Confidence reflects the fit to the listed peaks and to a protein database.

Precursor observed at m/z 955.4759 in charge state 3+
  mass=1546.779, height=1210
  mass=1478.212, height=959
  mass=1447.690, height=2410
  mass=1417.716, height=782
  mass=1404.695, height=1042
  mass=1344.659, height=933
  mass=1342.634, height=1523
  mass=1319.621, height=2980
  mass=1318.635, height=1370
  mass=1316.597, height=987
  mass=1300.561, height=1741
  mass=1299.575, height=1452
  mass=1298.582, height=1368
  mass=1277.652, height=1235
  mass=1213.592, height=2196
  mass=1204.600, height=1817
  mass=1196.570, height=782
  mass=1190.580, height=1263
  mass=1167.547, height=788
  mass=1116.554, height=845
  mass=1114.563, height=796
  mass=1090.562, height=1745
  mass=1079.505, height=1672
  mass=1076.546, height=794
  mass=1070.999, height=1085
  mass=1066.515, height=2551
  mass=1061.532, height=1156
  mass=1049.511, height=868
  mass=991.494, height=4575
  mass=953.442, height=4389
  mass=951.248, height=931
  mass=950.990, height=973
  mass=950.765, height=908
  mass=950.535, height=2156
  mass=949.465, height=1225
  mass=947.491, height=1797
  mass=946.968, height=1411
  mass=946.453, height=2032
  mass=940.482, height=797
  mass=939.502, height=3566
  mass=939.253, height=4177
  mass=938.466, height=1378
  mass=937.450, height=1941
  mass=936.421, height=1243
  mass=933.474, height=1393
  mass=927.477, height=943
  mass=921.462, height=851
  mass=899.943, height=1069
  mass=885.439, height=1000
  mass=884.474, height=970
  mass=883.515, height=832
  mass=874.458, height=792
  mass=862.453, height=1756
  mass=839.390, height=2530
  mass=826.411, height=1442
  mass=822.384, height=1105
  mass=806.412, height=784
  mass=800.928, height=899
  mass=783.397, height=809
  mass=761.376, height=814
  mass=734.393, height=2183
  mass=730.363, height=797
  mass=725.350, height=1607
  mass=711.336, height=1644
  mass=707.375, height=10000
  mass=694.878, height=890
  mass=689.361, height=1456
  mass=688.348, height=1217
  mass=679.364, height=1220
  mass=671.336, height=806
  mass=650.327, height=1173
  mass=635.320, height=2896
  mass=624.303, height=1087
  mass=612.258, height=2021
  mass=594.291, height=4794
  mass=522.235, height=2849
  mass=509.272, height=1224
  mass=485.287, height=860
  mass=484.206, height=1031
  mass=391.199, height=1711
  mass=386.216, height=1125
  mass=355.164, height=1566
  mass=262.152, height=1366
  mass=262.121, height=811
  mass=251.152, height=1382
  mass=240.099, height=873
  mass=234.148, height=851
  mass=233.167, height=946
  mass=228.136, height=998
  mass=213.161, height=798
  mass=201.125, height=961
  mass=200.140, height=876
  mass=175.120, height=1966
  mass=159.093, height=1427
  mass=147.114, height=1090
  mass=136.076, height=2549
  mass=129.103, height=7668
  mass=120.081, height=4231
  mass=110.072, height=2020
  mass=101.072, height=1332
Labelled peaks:
ion	m/z
y1 +R	175.12
y2 +S	262.15
y3 +E	391.20
y4 +M	522.24
y5 +L	635.32
y6 +V	734.39
y7 +Q	862.45
y8 +E	991.49
y9 +V	1090.56
y10 +N	1204.60
y11 +D	1319.62
y12 +Q	1447.69
y13 +V	1546.78
y18++	1079.51
b2 +LH	251.15
b5 +DVE	594.29
b6 +I	707.38
b8 +PE	933.47
b9 +Q	1061.53
b10 +E	1190.58
b11 +Q	1318.64
b12 +V	1417.72
b16++	937.45
y18-NH3++	1071.00
b6-H2O	689.36
b14-NH3++	822.38
parent-H2O+++	949.47
int(PEQ)	355.16
int(PEQE)	484.21
int(PEQEQV)	711.34
Q immonium	101.07
H immonium	110.07
Match: LHDVEIPEQEQVQDNVEQVLMESR (confidence 90%)
Formula: C120H194N34O45S
Precursor mass error: +14.0 ppm
Intensity explained: 41%
Backbone bonds with an ion: 19 of 23
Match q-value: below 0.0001
Organism: Nitratidesulfovibrio vulgaris
Neutral mass: 2863.406 Da

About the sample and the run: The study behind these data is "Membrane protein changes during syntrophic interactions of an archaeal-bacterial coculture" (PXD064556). The study's record names Nitratidesulfovibrio vulgaris str. Hildenborough and Methanococcus maripaludis S2. Experimental condition: material: whole cells; medium: CCMA medium, anaerobic, 37 °C; time: stationary phase. Cleavage enzyme: trypsin. Fragment spectra were generated by HCD and measured on Orbitrap Exploris 480.